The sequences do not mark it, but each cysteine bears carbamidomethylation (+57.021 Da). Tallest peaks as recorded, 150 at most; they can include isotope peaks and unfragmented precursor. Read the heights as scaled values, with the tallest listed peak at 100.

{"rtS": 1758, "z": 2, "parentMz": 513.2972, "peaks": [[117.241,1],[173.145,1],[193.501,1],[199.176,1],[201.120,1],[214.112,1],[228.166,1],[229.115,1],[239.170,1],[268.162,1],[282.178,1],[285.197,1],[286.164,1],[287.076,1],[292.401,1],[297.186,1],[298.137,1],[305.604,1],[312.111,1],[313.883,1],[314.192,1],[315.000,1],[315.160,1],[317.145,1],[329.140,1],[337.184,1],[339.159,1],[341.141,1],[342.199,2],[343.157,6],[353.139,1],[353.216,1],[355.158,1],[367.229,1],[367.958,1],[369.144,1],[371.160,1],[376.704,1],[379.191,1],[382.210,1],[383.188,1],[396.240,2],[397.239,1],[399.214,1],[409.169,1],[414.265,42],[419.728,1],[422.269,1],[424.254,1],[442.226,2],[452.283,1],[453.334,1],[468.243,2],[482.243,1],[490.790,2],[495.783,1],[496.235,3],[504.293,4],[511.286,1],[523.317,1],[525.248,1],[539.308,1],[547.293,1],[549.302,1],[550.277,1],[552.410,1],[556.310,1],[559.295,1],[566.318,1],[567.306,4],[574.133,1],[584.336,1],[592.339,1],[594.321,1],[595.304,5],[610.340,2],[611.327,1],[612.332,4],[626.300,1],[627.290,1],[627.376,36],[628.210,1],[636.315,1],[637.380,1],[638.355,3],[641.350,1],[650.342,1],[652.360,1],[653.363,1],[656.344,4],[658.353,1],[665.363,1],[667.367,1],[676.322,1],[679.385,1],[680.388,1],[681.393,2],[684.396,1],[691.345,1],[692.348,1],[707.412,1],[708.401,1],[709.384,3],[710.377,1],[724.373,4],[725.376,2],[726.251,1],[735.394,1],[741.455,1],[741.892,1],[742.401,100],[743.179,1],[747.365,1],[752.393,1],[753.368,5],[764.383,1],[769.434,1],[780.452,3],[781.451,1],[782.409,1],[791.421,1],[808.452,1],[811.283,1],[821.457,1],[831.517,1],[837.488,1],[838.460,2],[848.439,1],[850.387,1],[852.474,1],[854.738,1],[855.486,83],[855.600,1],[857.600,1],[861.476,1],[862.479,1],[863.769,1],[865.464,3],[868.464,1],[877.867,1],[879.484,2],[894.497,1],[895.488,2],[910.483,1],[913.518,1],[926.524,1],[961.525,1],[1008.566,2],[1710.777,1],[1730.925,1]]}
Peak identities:
y4	414.27
y6	627.38
y6^2+	314.19
y7	742.40
y8	855.49
b4	399.21
b6	612.33
b7	709.38
b8	808.45
b9	879.48
y2-NH3	201.12
y8-NH3	838.46
y8-NH3^2+	419.73
b5-NH3	496.24
b6-H2O	594.32
b6-NH3	595.30
b8-NH3	791.42
b9-H2O	861.48
a6	584.34
a8	780.45
prec-H2O^2+	504.29
internal LD	229.12
internal PVA	268.16
internal DNV	329.14
internal LLD	342.20
internal LDN	343.16
internal VPVA	367.23
internal LDNV	442.23
a8 M+1	781.45
b9-H2O M+1	862.48
Proposed sequence: GLLDNVPVAK, confident
Molecular formula: C46H80N12O14; Bond coverage: 7 of 9; Protein match: ATP synthase subunit alpha (PDIGIT_LOCUS2153, A0A9W4U388); Residues: 495-504; Organism: Periconia digitata; Neutral mass: 1024.580 Da; Order taken from the database: G1-L2, N5-V6

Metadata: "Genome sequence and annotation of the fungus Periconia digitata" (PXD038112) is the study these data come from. Sampled organism(s): Periconia digitata. Digestion of the proteins employed trypsin. The instrument in this experiment was timsTOF Pro.